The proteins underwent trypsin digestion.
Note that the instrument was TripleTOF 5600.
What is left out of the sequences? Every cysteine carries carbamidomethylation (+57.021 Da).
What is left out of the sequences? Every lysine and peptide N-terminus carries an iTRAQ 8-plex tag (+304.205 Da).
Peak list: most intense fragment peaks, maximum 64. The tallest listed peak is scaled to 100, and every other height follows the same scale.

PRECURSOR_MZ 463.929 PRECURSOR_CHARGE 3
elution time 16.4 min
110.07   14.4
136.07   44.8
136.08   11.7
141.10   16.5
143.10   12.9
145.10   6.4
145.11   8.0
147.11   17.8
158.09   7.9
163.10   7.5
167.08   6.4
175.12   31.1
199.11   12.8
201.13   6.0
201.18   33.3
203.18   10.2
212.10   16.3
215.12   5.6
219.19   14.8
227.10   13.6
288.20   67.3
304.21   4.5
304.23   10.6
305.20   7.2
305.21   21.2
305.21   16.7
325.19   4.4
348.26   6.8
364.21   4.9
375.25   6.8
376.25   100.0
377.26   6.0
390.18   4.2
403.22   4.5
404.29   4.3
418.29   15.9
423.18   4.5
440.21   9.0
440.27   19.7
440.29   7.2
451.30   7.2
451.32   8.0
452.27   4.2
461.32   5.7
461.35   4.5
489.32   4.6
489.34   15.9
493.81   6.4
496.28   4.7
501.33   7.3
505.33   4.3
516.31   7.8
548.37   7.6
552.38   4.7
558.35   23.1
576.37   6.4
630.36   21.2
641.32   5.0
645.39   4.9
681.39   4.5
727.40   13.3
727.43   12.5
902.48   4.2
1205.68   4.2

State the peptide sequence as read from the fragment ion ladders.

The neutral mass is 1388.765 Da for the 3+ precursor at m/z 463.929.

y ladder, read from the C-terminal end, beginning with water plus a proton (19.018):
y1 175.12: +156.10 = R
y2 288.20: +113.08 = L/I
y3 403.22: +115.02 = D
y4 516.31: +113.09 = L/I
y5 630.36: +114.05 = N
y6 727.40: +97.04 = P
From the end of the y ladder to the whole peptide (MH+): 662.37 = a gap, left open

b series | from N-terminus | start H+ (1.007):
b1 376.25: +375.24 = A with the terminal +304.21
b2 489.34: +113.09 = L/I
b3 576.37: +87.03 = S

From b 576.37, y 727.40 and the neutral mass: 87.01 = S

matched_peptide = ALSSPNLDIR; calculated_mass = 1388.793 Da. The mass differences alone cannot distinguish L from I.

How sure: very high
Matched peaks: 158.09 [y1-NH3], 175.12 [y1], 288.20 [y2], 305.21 [tag ion], 348.26 [a1], 364.21 [y6++], 376.25 [b1], 403.22 [y3], 440.21 [int PNLD], 489.34 [b2], 516.31 [y4], 548.37 [a3], 558.35 [b3-H2O], 576.37 [b3], 630.36 [y5], 645.39 [b4-H2O], 727.40 [y6]